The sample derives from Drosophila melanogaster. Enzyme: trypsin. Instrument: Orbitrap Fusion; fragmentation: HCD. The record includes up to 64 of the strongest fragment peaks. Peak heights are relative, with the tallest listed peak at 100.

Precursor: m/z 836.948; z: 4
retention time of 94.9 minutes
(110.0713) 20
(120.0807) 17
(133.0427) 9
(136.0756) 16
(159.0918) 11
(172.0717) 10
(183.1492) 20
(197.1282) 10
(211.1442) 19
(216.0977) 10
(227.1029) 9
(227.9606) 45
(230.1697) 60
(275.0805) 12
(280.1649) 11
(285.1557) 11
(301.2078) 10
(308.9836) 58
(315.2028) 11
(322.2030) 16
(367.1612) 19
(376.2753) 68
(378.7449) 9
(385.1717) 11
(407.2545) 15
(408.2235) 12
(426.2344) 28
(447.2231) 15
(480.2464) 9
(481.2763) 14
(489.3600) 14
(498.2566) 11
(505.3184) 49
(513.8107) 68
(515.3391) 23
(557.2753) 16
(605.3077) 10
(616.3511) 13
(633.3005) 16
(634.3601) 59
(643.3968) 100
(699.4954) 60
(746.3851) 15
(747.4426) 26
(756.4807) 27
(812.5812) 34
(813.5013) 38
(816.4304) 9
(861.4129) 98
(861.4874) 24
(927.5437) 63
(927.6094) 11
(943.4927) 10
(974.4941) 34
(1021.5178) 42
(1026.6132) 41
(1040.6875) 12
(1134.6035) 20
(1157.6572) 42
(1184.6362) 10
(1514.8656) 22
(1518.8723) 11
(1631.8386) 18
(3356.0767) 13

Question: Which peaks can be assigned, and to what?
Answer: 376.2753 y1+ +K[TMT6plex], 505.3184 y2+ +E, 634.3601 y3+ +E, 747.4426 y4+ +L, 861.4874 y5+ +N, 1021.5178 y6+ +C[Carbamidomethyl], 1134.6035 y7+ +I, 1631.8386 y12+, 816.4304 y12++, 301.2078 b1+ +[TMT6plex]-A, 515.3391 b3+ +TL, 643.3968 b4+ +Q, 756.4807 b5+ +I, 813.5013 b6+ +G, 927.5437 b7+ +N, 1026.6132 b8+ +V, 1157.6572 b9+ +M, 616.3511 y3-H2O+, 172.0717 int GN, 183.1492 int PL-CO, 211.1442 int PL, 216.0977 int SQ, 227.1029 int PE, 275.0805 int C[Carbamidomethyl]N, 285.1557 int IGN, 385.1717 int PEGT, 426.2344 int PLSQ, 498.2566 int PEGTI, 557.2753 int PLSQM, 133.0427 C(cam) immonium, 230.1697 whole tag

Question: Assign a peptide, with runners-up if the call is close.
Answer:
1) [TMT6plex]-ATLQIGNVMPLSQMPEGTIIC[Carbamidomethyl]NLEEK[TMT6plex], probability 99%

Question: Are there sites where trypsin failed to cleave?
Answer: No, none.

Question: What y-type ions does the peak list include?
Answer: y1, y2, y3, y4, y5, y6, y7 and y12.

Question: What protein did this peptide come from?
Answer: Large ribosomal subunit protein uL2 (RpL8, Q9V3G1), residues 94 to 119; the same sequence is also encoded elsewhere (other genes: 1).